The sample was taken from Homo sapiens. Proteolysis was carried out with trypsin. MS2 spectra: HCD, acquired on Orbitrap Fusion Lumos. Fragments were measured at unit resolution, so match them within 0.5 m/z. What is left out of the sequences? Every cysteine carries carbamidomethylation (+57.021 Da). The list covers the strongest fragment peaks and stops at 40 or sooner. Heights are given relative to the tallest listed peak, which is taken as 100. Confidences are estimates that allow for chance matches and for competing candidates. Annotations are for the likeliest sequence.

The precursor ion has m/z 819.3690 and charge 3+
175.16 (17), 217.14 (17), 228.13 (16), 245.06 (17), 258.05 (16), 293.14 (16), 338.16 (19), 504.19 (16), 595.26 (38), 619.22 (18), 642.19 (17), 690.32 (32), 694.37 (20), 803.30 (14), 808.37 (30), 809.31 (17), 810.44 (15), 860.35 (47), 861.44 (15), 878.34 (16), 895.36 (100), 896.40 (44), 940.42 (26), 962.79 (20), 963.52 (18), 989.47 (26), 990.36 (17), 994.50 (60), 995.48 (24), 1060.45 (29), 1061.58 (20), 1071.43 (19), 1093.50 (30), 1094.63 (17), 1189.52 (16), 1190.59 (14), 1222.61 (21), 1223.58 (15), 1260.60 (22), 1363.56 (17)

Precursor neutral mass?
By the relation M = (m/z − 1.00728) × 3, M is 2455.085 Da.

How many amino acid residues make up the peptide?
Length: 20 residues.

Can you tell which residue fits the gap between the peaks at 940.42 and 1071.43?
The spacing comes out at 131.01. That corresponds to methionine (M), residue mass 131.04.

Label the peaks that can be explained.
175.16 (y1), 217.14 (a2), 228.13 (b2-17), 245.06 (b2), 338.16 (y2), 595.26 (y4), 694.37 (y5), 808.37 (y6), 809.31 (y6 isotope), 878.34 (y7-17 or y14-18^2), 895.36 (y7), 896.40 (y7 isotope), 940.42 (b8), 994.50 (y8), 1060.45 (b18^2), 1071.43 (b9), 1093.50 (y9), 1094.63 (y9 isotope), 1222.61 (y10), 1223.58 (y10 isotope), 1363.56 (b11)

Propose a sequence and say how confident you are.
IMGYSMQEMYEVVSNVQEYR (confidence 99%)

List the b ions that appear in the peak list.
b2, b8, b9, b11 and b18.

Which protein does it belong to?
Coenzyme Q-binding protein COQ10 homolog A, mitochondrial (COQ10A, Q96MF6), residues 92 to 111.

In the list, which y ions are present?
y1, y2, y4, y5, y6, y7, y8, y9 and y10.

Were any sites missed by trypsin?
Count: 0.